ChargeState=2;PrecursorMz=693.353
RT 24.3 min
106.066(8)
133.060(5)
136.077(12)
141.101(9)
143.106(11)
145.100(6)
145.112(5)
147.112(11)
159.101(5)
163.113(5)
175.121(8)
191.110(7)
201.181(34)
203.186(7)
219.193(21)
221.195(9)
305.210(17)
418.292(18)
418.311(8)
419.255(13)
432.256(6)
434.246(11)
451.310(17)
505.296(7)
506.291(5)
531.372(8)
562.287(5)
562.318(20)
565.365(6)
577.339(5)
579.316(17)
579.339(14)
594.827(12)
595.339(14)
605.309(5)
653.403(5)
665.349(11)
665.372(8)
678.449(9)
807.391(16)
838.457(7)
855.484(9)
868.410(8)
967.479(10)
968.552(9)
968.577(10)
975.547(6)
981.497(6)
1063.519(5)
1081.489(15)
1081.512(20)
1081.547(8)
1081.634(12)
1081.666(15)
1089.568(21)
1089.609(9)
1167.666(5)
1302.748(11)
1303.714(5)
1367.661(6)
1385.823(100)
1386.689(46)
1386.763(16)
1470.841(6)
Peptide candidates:
  [iTRAQ8plex]-NSWDFAVSR, probability 90%
Chemical formula: C55[13C]7H92N17[15N]O18
Monoisotopic mass: 1384.7042 Da
Intensity explained: 10%
Bonds covered: 5 of 8
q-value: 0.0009
Protein match: Uncharacterized protein (Ahy_B06g086102, A0A444YWP8)
Protein's organism: Arachis hypogaea
Neutral mass: 1384.691 Da
Residues whose order the peaks leave open: W3-D4, A6-S8
Peak labels:
106.066(8) "unassigned"
133.060(5) "unassigned"
136.077(12) "unassigned"
141.101(9) "unassigned"
143.106(11) "unassigned"
145.100(6) "unassigned"
145.112(5) "unassigned"
147.112(11) "unassigned"
159.101(5) "unassigned"
163.113(5) "unassigned"
175.121(8) "y1"
191.110(7) "unassigned"
201.181(34) "unassigned"
203.186(7) "unassigned"
219.193(21) "unassigned"
221.195(9) "unassigned"
305.210(17) "unassigned"
418.292(18) "unassigned"
418.311(8) "unassigned"
419.255(13) "b1"
432.256(6) "y4"
434.246(11) "unassigned"
451.310(17) "unassigned"
505.296(7) "unassigned"
506.291(5) "b2"
531.372(8) "unassigned"
562.287(5) "unassigned"
562.318(20) "unassigned"
565.365(6) "unassigned"
577.339(5) "unassigned"
579.316(17) "y5"
579.339(14) "unassigned"
594.827(12) "unassigned"
595.339(14) "unassigned"
605.309(5) "unassigned"
653.403(5) "unassigned"
665.349(11) "unassigned"
665.372(8) "unassigned"
678.449(9) "unassigned"
807.391(16) "b4"
838.457(7) "unassigned"
855.484(9) "unassigned"
868.410(8) "unassigned"
967.479(10) "y8"
968.552(9) "unassigned"
968.577(10) "unassigned"
975.547(6) "unassigned"
981.497(6) "unassigned"
1063.519(5) "unassigned"
1081.489(15) "unassigned"
1081.512(20) "unassigned"
1081.547(8) "unassigned"
1081.634(12) "unassigned"
1081.666(15) "unassigned"
1089.568(21) "unassigned"
1089.609(9) "unassigned"
1167.666(5) "unassigned"
1302.748(11) "unassigned"
1303.714(5) "unassigned"
1367.661(6) "unassigned"
1385.823(100) "unassigned"
1386.689(46) "unassigned"
1386.763(16) "unassigned"
1470.841(6) "unassigned"

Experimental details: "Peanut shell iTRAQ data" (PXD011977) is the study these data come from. Sample from Arachis hypogaea. Sample details: run type: fraction series; material: shell; extract: high-pH reversed-phase peptide fraction; itraq channels: mixed treatment conditions. Digestion enzyme: trypsin. The mass spectrometer used for acquisition was TripleTOF 5600.